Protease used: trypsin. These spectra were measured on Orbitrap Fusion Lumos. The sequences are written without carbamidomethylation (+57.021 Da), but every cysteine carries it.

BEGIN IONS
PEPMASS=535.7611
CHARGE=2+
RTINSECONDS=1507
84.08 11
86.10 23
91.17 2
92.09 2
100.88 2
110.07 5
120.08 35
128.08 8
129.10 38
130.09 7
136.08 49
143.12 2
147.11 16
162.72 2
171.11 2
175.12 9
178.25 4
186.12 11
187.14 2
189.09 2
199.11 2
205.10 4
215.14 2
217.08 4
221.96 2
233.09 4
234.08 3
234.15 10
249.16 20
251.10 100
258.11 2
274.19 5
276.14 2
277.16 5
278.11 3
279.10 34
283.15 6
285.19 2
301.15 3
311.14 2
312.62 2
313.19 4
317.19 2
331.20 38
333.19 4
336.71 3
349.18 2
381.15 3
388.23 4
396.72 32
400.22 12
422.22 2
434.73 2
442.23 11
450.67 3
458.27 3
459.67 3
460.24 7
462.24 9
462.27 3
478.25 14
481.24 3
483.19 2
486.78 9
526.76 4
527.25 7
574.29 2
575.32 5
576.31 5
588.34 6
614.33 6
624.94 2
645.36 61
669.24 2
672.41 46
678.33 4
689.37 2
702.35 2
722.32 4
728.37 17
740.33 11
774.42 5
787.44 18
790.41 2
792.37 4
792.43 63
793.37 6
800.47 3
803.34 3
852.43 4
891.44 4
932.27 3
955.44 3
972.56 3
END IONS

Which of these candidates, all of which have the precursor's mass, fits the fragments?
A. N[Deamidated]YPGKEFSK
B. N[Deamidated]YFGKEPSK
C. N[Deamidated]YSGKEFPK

The answer is B.

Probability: 0.99
Annotated peaks: 84.08 -> imm. K-NH3 | 120.08 -> imm. F | 129.10 -> y1-H2O | 130.09 -> y1-NH3 | 136.08 -> imm. Y | 147.11 -> y1 | 186.12 -> internal GK | 205.10 -> internal FG | 234.15 -> y2 | 251.10 -> a2 | 279.10 -> b2 | 283.15 -> internal YF-CO | 311.14 -> internal YF | 313.19 -> y3-H2O | 331.20 -> y3 | 333.19 -> internal FGK | 396.72 -> y7^2+ | 442.23 -> y4-H2O | 460.24 -> y4 | 462.24 -> internal FGKE | 478.25 -> y8^2+ | 483.19 -> b4 | 526.76 -> prec-H2O^2+ | 527.25 -> prec-NH3^2+ | 588.34 -> y5 | 645.36 -> y6 | 722.32 -> b6-H2O | 740.33 -> b6 | 774.42 -> y7-H2O | 792.43 -> y7